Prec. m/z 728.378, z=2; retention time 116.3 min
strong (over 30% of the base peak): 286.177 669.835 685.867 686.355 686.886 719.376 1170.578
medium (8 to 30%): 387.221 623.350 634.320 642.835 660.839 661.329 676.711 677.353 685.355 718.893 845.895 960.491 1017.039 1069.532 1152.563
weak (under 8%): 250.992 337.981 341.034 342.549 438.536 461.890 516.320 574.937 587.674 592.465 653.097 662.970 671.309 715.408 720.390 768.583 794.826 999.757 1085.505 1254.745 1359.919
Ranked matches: {"TLASHLPSDFTPAV": "99%"}
Modified residues: none; Calculated monoisotopic mass: 1454.7405 Da; Intensity explained: 45%; Bond coverage: 6 of 13; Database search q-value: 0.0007; Protein match: Hemoglobin subunit alpha (HBA, P01966); Protein positions: 109-122; Organism: Bos taurus; Precursor neutral mass: 1454.741 Da
Ion assignments: 286.177 [b3]; 387.221 [y4]; 623.350 [b6]; 634.320 [b12 2+]; 660.839 [b13-H2O 2+]; 669.835 [b13 2+]; 719.376 [p-H2O 2+]; 1069.532 [b10]; 1152.563 [b11-H2O]; 1170.578 [b11]

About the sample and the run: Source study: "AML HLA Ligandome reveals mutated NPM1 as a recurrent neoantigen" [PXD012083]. This sample is of Homo sapiens origin. Sample conditions: material: peripheral blood mononuclear cells; clinical group: acute myeloid leukemia; extract: HLA-bound peptides (immunoprecipitation). Digestion enzyme: none used. Ion dissociation was performed by CID.